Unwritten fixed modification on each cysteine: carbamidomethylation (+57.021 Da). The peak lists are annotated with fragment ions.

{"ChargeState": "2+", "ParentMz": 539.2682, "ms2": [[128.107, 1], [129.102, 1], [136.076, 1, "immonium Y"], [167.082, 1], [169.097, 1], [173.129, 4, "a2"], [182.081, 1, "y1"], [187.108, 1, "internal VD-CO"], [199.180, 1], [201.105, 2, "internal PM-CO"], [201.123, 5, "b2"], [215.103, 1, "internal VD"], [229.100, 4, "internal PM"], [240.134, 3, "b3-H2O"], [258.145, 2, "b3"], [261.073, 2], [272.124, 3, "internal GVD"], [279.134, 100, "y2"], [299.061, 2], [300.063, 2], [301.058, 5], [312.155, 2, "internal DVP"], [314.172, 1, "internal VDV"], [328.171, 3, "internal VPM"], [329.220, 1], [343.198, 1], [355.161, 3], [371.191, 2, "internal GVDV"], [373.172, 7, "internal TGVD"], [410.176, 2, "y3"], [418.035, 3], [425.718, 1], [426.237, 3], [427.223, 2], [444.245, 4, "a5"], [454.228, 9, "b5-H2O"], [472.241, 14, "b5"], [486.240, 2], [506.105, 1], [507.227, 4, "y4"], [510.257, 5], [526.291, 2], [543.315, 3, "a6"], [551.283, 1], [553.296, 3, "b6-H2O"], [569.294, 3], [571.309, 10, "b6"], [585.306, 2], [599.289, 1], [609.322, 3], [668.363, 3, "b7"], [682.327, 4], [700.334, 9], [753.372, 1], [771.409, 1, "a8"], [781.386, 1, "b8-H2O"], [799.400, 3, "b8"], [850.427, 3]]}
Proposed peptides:
  VTGVDVPMPY, probable, 95%
Modifications: none
Elemental formula: C49H76N10O15S
Calculated monoisotopic mass: 1076.5212 Da
Precursor mass error: +0.6 ppm
Explained intensity: 74%
Bond coverage: 7 of 9
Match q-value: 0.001
Protein: Pyruvate dehydrogenase E1 component subunit beta (LOC113496524, A0A7E5VTA1)
Stretches of unproven order: V1-T2, V4-D5

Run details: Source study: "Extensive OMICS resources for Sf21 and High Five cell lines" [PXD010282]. Species in the dataset: Spodoptera frugiperda and Trichoplusia ni. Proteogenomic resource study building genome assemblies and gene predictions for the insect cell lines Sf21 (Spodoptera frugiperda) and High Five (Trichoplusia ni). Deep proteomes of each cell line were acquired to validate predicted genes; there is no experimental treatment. Experimental condition: strain: High Five; material: cells; extract: tryptic peptides, high pH reversed-phase prefractionated; method: MaxQuant Andromeda peak list, HCD FTMS. Peptides were produced with trypsin as the protease. The software merged each recognised isotope cluster into one peak at charge 1.